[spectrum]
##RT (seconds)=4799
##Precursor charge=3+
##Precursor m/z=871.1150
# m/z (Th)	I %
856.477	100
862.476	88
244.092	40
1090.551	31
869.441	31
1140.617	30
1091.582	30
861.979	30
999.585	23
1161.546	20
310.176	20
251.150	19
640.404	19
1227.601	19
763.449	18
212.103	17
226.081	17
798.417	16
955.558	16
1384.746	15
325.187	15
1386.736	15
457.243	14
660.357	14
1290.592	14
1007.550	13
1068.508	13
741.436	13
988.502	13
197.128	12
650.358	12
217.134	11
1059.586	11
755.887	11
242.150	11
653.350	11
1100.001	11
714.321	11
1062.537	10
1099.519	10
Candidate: ENWPNIKPTM[Oxidation]PFGQVPVLEVDGK - high
Modifications: oxidation on M10
Molecular formula: C119H183N29O35S
Theoretical neutral mass: 2610.3152 Da
Precursor mass error: +3.0 ppm
Share of listed intensity explained: 37%
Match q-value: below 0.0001
Residues whose order the peaks leave open: E1-N2, P4-M10, P11-F12, G13-Q14, P16-V17, L18-K23
Marked peaks:
y8	856.48
b2	244.09
y11	1140.62
y20(2+)	1091.58
b2-18	226.08
y9	955.56
y13	1384.75
internal-PNI	325.19
y6	660.36
y20-64(2+)	1059.59
internal-PVLEVD	653.35
b9-18	1062.54

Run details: Material from Nasonia vitripennis was analysed. Proteolytic enzyme: trypsin. The measurements were made on Q Exactive HF.